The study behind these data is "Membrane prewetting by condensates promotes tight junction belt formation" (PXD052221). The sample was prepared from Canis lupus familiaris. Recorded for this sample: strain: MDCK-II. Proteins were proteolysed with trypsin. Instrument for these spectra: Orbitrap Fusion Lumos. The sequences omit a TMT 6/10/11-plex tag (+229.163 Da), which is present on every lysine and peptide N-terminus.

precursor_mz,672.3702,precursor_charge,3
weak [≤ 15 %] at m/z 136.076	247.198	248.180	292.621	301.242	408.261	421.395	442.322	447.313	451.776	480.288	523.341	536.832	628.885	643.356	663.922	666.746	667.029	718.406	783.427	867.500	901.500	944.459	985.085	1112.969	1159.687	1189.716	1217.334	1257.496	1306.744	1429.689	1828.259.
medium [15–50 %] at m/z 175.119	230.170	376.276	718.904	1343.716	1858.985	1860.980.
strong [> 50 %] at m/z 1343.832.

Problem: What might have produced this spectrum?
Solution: KNNSGLSFEELYR
Confidence: confident, 99%

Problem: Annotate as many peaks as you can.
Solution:
* 136.076 = imm(Y)
* 175.119 = y1
* 230.170 = intact tag
* 408.261 = b3^2
* 451.776 = b4^2
* 480.288 = b5^2
* 536.832 = b6^2
* 718.406 = b9^2
* 1159.687 = b7
* 1306.744 = b8

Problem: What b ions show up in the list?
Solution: b3, b4, b5, b6, b7, b8 and b9.

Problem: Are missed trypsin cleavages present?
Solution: 1, located after K1.

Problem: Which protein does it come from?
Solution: Cullin 3 (CUL3, A0A8C0SYN5), residues 47 to 59.

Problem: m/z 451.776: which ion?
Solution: m/z 451.776 is assigned as b4^2, that is, the first 4 residues (KNNS), charge 2+.